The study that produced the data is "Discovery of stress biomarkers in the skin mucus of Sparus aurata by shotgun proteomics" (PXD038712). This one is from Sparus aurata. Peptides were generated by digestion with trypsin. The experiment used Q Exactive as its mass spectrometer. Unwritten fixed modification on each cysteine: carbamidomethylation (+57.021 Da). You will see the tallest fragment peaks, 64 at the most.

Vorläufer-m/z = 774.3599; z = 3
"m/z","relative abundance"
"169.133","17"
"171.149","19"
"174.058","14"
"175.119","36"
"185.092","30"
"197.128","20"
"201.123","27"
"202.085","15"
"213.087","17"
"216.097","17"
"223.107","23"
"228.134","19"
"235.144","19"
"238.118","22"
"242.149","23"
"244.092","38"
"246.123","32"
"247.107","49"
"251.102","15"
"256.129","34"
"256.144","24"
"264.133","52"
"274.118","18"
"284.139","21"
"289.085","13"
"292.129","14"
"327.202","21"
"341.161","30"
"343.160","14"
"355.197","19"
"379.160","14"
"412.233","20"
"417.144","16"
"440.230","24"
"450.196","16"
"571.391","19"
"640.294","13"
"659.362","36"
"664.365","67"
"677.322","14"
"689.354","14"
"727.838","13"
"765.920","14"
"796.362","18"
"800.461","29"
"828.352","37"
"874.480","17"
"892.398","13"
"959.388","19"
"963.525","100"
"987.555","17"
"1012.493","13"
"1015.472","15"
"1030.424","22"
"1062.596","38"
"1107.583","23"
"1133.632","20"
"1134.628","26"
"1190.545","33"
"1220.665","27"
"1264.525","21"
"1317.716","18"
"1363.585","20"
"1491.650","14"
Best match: QYPWGVVQVENESHCDFVK, 0.90
Modified residues: only the fixed ones
Calculated monoisotopic mass: 2320.0583 Da
Mass error: -0.2 ppm
Cleavages seen: 6 of 18
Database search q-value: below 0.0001
Source protein: Septin (SEPTIN8, A0A671YAC4)
Species: Sparus aurata
Fragment annotation: 197.128 = y3++ | 892.398 = y7 | 1264.525 = y10 | 1363.585 = y11 | 1491.650 = y12 | 1015.472 = y17++ | 677.322 = y17+++ | 292.129 = b2 | 274.118 = b2-H2O | 264.133 = a2
Likely co-fragmented peptide: ETPSAVYNDIGLLR/2 at m/z 774.41, with 175.119 = y1 | 571.391 = y5 | 800.461 = y7 | 963.525 = y8 | 1062.596 = y9 | 1133.632 = y10 | 1220.665 = y11 | 1317.716 = y12